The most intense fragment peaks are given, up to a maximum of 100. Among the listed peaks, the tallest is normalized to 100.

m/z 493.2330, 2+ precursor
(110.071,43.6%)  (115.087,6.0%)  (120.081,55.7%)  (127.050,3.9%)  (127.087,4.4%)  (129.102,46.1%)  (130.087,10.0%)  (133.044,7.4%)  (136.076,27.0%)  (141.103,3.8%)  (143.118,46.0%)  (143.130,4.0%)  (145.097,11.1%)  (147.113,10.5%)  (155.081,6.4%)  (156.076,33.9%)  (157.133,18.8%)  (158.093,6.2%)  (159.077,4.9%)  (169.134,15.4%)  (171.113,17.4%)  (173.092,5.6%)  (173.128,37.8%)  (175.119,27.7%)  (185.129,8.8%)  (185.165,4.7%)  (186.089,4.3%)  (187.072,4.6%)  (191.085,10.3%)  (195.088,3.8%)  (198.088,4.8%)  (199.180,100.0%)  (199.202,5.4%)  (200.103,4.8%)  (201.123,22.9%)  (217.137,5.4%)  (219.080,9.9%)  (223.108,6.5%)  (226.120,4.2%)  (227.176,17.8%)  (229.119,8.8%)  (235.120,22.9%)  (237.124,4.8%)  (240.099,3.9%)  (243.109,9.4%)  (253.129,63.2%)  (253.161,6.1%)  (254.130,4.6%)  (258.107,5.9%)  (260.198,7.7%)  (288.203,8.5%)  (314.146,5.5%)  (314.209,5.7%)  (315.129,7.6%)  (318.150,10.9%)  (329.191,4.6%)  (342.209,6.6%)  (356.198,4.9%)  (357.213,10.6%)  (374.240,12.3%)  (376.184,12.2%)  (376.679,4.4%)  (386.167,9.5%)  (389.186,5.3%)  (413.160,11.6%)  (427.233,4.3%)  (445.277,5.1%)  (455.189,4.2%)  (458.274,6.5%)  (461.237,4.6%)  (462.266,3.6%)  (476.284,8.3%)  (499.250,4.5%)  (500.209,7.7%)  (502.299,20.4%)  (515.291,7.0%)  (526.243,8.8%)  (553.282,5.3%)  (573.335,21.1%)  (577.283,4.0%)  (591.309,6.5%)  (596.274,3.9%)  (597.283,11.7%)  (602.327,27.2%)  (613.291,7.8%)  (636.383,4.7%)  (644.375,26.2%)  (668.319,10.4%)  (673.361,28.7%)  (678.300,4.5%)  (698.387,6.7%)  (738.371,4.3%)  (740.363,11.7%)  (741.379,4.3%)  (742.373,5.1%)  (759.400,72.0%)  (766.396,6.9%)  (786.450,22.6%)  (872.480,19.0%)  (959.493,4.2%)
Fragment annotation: 156.076 -> y1 +H | 253.129 -> y2 +P | 413.160 -> y3 +C(+57.02) | 526.243 -> y4 +L | 597.283 -> y5 +A | 668.319 -> y6 +A | 171.113 -> b2 +GL | 318.150 -> b3 +M(+15.99) | 389.186 -> b4 +A | 235.120 -> y2-H2O | 766.396 -> b8-CH4SO | 143.118 -> a2 | 461.237 -> precursor-CH4SO++ | 110.071 -> Imm-H | 133.044 -> Imm-C(cam)
Matches:
1) GLM(+15.99)AALC(+57.02)PH	high, 99%
Mods: oxidation on M3 and carbamidomethylation on C7
Chemical formula: C41H68N12O12S2
Explained intensity: 23%
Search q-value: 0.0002
Source protein: Monocyte differentiation antigen CD14 (CD14, P08571)
Taxon: Homo sapiens
Measured neutral mass: 984.451 Da
Stretches of unproven order: G1-L2

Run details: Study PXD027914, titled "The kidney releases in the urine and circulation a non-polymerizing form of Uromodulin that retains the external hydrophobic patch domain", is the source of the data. The sample was taken from Homo sapiens. Recorded for this sample: material: urine; method: Orbitrap Exploris 480, FAIMS 3 compensation voltages, 180 min gradient. Digest: trypsin. The technique used to fragment the peptides was HCD.